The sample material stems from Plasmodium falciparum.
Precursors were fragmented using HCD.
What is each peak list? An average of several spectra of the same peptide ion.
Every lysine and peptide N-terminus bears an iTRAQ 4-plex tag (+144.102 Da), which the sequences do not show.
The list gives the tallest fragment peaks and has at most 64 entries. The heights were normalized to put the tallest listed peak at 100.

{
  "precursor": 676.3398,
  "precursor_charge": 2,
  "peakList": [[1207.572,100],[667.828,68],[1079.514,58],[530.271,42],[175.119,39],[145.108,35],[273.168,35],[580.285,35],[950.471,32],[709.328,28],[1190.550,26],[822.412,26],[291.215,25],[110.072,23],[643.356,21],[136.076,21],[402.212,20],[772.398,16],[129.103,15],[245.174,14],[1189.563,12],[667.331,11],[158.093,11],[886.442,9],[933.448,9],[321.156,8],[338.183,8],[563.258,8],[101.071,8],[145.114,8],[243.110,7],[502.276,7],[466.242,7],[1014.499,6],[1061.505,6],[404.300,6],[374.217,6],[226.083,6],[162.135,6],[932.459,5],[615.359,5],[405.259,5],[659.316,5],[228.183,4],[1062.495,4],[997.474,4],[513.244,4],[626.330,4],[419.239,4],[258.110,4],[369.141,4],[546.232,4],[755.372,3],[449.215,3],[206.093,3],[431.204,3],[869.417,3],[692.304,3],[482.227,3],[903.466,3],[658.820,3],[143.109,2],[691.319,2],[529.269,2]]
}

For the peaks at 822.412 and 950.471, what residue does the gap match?
The two peaks differ by 128.059; this matches glutamine (Q), residue mass 128.059.

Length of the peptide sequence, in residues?
Its length is 9 residues.

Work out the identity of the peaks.
101.07  imm(Q)
136.08  imm(Y)
145.11  intact tag
158.09  y1-NH3
175.12  y1
243.11  int. NQ
245.17  a1
258.11  int. EQ
273.17  b1
321.16  y2-NH3
338.18  y2
374.22  a2
402.21  b2
449.22  y3-NH3
466.24  y3
502.28  a3
513.24  b3-NH3
530.27  b3
563.26  y4-NH3
580.29  y4
615.36  a4
626.33  b4-NH3
643.36  b4
667.33  p-H2O^2
667.83  p-NH3^2
691.32  y5-H2O
692.30  y5-NH3
709.33  y5
755.37  b5-NH3
772.40  b5
822.41  y6
869.42  b6-NH3
886.44  b6
932.46  y7-H2O
933.45  y7-NH3
950.47  y7
997.47  b7-NH3
1014.50  b7
1061.51  y8-H2O
1062.50  y8-NH3
1079.51  y8

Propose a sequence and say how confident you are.
QEQIENQYR - 0.99

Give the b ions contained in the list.
b1, b2, b3, b4, b5, b6 and b7.

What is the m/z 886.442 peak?
Peak at m/z 886.442, assigned b6: the first 6 residues (QEQIEN), charge 1+.